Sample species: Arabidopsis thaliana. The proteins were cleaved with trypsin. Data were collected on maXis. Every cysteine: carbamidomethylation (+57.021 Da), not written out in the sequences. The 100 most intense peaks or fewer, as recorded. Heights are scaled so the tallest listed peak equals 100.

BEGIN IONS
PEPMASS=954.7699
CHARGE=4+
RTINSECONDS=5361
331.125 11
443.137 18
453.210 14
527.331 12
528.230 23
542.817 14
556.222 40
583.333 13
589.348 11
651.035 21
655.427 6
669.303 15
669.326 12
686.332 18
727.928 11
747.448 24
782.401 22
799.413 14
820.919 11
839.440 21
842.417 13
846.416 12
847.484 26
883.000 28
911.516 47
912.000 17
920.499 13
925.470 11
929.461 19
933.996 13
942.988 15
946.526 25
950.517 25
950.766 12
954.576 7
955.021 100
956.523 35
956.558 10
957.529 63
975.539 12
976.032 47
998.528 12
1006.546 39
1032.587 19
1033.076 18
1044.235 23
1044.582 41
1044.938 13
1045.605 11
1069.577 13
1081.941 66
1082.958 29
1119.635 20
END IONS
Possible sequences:
  QSDEIILFIDEVHTLIGAGAAEGAIDAANILKPALAR: high
Mods: none; Elemental formula: C170H279N45O54; Monoisotopic mass: 3815.0469 Da; Error: +0.9 ppm; Bond coverage: 14 of 36; Measured neutral mass: 3815.050 Da
Peak assignments: 331.125 b3+, 443.137 b4-NH3+, 527.331 y5+, 556.222 b5-NH3+, 655.427 y6+, 669.303 b6-NH3+, 686.332 b6+, 747.448 y15++, 782.401 b7-NH3+, 799.413 b7+, 820.919 b14++, 847.484 y17++, 883.000 y18++, 911.516 y19++, 925.470 b16-NH3++, 929.461 b8-NH3+, 933.996 b16++, 950.517 prec-NH3++++, 950.766 prec-NH3++++ M+1, 957.529 y29+++, 975.539 y21++, 1006.546 y30+++, 1044.235 y31+++, 1081.941 y32+++, 1119.635 y33+++